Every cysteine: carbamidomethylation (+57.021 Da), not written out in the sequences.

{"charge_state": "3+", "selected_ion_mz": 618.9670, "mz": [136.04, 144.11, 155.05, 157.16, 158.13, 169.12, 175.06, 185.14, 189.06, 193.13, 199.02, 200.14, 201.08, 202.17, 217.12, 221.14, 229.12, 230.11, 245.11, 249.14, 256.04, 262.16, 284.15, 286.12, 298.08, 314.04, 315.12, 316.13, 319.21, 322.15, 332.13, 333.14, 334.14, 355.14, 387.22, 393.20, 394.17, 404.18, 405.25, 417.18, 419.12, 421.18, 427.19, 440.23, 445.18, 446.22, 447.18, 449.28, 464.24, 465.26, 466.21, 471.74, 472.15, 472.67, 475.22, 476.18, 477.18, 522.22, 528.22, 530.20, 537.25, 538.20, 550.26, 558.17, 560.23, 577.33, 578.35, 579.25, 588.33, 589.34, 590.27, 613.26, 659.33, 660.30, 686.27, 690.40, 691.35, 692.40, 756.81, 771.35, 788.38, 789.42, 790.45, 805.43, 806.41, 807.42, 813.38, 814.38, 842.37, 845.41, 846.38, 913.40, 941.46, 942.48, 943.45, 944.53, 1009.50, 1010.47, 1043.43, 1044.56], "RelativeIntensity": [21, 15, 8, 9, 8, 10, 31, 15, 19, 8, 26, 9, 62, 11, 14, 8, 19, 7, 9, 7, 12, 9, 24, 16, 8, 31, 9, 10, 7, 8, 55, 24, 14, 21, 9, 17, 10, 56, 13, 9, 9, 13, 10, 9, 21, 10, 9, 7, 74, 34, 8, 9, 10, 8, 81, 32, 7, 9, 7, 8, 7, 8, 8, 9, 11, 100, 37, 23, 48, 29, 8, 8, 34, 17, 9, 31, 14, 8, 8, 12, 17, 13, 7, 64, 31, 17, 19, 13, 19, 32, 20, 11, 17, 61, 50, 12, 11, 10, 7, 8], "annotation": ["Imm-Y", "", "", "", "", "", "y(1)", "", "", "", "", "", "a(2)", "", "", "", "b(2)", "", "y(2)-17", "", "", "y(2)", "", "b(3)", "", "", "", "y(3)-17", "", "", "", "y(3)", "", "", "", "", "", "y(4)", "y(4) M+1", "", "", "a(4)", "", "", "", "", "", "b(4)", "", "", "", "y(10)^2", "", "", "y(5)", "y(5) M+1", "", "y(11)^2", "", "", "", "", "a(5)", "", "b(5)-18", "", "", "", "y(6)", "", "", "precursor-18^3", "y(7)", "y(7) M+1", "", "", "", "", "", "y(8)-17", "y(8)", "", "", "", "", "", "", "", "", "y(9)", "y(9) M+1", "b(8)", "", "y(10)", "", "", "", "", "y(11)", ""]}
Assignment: DLGYESFTPGEALAAASR (very strong)
Modified residues: none
Chemical formula: C81H123N21O29
Theoretical neutral mass: 1853.8796 Da
Error: -0.2 ppm
Intensity explained: 37%
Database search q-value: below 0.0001
Organism: Trichodesmium erythraeum
Neutral mass: 1853.879 Da
Residues whose order the peaks leave open: D1-L2, E5-F7

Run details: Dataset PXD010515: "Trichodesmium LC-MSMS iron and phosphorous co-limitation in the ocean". Species of origin: Trichodesmium erythraeum IMS101. Recorded for this sample: strain: IMS101. Enzyme used for proteolysis: trypsin. The mass spectrometer used for acquisition was Orbitrap Fusion. Fragment masses are of low resolution, good to about 0.5 m/z.